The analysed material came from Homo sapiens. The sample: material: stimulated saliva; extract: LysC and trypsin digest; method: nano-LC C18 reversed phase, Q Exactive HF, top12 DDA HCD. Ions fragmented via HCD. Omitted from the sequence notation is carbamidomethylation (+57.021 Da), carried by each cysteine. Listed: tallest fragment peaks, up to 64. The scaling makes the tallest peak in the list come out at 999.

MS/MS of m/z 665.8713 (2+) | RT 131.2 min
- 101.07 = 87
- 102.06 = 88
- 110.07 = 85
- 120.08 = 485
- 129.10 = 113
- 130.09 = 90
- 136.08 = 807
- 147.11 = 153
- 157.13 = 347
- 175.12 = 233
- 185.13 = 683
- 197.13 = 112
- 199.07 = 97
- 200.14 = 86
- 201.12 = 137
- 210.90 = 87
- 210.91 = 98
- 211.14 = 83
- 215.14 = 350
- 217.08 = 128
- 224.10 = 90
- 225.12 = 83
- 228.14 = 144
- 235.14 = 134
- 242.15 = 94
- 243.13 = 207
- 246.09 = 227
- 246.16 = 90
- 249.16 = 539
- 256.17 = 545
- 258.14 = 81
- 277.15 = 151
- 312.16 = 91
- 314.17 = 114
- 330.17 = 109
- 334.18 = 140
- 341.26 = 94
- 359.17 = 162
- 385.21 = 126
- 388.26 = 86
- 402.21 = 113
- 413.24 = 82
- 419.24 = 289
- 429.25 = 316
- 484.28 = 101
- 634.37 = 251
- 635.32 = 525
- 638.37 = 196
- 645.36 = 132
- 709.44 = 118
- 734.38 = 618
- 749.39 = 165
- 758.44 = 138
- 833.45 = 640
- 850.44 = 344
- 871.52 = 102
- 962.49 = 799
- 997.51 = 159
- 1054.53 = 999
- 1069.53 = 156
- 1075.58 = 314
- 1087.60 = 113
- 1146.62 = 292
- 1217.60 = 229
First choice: LAALEVVSEPFR (secure, 99%)
Bond coverage: 8 of 11; From protein: 26S proteasome non-ATPase regulatory subunit 2 (PSMD2, Q13200); Residues: 577-588; Protein's organism: Homo sapiens; Order not shown by the fragments: L1-A2, S8-E9, P10-F11
Annotation:
- 175.12: y1
- 419.24: y3
- 635.32: y5
- 734.38: y6
- 833.45: y7
- 962.49: y8
- 1075.58: y9
- 1146.62: y10
- 185.13: b2
- 256.17: b3
- 402.21: y3-NH3
- 157.13: a2
- 314.17: int. ALE
- 385.21: int. AALE
- 413.24: int. ALEV
- 102.06: imm. E
- 120.08: imm. F
Looks chimeric with: ELSELIEQLQK, 2+, precursor 665.37. Ions: y1 147.11, b2 243.13, b3 330.17, y3 388.26, y5 645.36, y6 758.44, y7 871.52, y9 1087.60